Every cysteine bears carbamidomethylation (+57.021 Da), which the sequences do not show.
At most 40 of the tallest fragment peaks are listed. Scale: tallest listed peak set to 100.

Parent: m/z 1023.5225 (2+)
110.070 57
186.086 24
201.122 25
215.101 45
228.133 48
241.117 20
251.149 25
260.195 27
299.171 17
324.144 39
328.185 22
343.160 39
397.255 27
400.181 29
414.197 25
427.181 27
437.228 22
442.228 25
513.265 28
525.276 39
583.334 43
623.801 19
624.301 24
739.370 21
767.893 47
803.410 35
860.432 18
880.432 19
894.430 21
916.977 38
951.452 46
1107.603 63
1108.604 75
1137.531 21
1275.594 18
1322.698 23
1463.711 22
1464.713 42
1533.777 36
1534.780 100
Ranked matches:
#1 VDINAPDVDVRGPDWHLK (probable, 90%)
Formula: C91H140N26O28 | Monoisotopic mass: 2045.0330 Da | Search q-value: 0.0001 | Source protein: AHNAK nucleoprotein (Ahnak, E9Q616) | Neutral mass: 2045.030 Da | Order not shown by the fragments: V1-D2, P6-D9, V10-D14, L17-K18
Ions assigned:
260.195 y2
397.255 y3
583.334 y4
1107.603 y9
1533.777 y13
215.101 b2
328.185 b3
442.228 b4
513.265 b5
1463.711 b14
299.171 internal INA
343.160 internal DIN
414.197 internal DINA
427.181 internal PDVD
437.228 internal WHL
110.070 H immonium
1108.604 y9+i

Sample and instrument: Organism(s): Mus musculus. Recorded for this sample: material: keratinocytes; genotype: Cre-inducible TurboID-MAP3K1 transgenic. The proteins had been digested by trypsin. The measurements used Orbitrap Eclipse as the mass spectrometer and HCD for fragmentation.